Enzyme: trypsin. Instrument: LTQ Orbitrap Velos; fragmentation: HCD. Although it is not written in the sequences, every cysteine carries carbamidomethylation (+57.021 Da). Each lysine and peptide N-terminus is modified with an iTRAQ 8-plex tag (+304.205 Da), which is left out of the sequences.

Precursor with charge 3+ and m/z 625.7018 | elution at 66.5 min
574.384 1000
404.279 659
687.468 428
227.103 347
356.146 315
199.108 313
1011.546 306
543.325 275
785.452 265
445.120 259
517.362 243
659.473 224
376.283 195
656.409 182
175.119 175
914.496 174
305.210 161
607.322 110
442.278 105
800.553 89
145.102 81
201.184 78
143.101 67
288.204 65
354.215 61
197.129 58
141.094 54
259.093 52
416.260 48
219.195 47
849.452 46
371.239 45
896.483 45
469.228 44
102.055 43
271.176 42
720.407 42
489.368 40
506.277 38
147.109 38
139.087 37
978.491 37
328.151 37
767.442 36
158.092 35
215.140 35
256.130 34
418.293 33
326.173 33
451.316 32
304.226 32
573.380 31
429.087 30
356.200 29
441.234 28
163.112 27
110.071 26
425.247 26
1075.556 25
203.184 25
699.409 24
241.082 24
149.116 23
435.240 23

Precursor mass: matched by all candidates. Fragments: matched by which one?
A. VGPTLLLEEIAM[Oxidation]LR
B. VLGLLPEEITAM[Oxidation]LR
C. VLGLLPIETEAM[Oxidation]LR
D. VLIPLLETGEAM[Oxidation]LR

The answer is B, VLGLLPEEITAM[Oxidation]LR. The counts of b and y ions that match are 5 for A, 14 for B, 11 for C and 6 for D.

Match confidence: firm, 99%
Marked peaks: 175.12 is y_1+ | 288.20 is y_2+ | 435.24 is y_3+ | 506.28 is y_4+ | 607.32 is y_5+ | 720.41 is y_6+ | 849.45 is y_7+ | 978.49 is y_8+ | 1075.56 is y_9+ | 404.28 is b_1+ | 517.36 is b_2+ | 574.38 is b_3+ | 687.47 is b_4+ | 800.55 is b_5+ | 158.09 is y_1-NH3+ | 271.18 is y_2-NH3+ | 371.24 is y_3-CH4SO+ | 442.28 is y_4-CH4SO+ | 543.33 is y_5-CH4SO+ | 656.41 is y_6-CH4SO+ | 785.45 is y_7-CH4SO+ | 914.50 is y_8-CH4SO+ | 1011.55 is y_9-CH4SO+ | 376.28 is a_1+ | 489.37 is a_2+ | 659.47 is a_4+ | 197.13 is int. IT-H2O | 199.11 is int. PE-CO | 215.14 is int. IT | 227.10 is int. PE | 241.08 is int. EE-H2O | 259.09 is int. EE | 356.15 is int. PEE | 469.23 is int. LPEE | 102.06 is Imm-E | 305.21 is tag ion